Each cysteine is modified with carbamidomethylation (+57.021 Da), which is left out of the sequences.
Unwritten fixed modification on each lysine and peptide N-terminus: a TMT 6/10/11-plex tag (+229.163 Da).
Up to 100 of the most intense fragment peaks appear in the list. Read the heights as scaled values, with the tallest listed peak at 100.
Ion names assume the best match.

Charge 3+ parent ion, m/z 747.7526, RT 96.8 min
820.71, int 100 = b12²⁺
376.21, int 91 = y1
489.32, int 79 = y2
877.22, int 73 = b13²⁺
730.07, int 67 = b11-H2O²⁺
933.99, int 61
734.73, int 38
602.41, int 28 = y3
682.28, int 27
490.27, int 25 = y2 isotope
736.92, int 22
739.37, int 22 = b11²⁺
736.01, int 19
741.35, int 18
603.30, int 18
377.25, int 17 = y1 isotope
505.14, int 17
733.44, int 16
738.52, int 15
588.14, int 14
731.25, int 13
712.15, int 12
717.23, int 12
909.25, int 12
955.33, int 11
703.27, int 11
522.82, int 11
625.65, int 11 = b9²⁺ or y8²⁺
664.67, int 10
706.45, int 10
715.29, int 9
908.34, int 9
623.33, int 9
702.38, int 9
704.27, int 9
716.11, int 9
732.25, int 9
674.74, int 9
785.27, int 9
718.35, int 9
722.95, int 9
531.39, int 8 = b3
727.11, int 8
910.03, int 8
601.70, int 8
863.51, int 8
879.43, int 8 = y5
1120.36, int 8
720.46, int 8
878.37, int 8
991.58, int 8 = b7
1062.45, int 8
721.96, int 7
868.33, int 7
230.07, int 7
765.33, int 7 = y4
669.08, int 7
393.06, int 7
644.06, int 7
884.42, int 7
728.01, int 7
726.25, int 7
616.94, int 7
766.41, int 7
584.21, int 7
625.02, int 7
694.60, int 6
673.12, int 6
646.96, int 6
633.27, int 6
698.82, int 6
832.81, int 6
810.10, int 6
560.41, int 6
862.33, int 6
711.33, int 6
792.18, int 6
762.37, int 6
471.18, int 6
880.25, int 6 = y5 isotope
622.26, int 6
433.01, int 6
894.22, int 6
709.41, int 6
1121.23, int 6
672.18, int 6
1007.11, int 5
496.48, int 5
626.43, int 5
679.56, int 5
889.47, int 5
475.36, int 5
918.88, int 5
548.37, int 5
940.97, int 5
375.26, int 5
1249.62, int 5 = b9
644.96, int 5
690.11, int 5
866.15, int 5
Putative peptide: VSDFLAEEEINYILK
Chance of being right: 99%
PTMs: only the fixed ones
Chemical formula: C98[13C]8H167N19[15N]2O31
Matched intensity: 41%
Backbone bonds with an ion: 8 of 14
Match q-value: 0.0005
Species: Homo sapiens
Order not fixed by the main ion series: V1-D3, F4-E7

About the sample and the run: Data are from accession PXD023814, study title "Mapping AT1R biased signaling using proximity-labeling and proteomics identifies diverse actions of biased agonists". Sampled organism(s): Homo sapiens. The sample: material: cells (streptavidin-enriched proximity-labeled proteins); genotype: doxycycline-inducible AT1R-APEX overexpression; extract: biotin-streptavidin enrichment; method: TMT multiplexed labeling, Orbitrap. The proteins were cleaved with trypsin. The experiment used CID for fragmentation. Fragment tolerance: 0.5 m/z.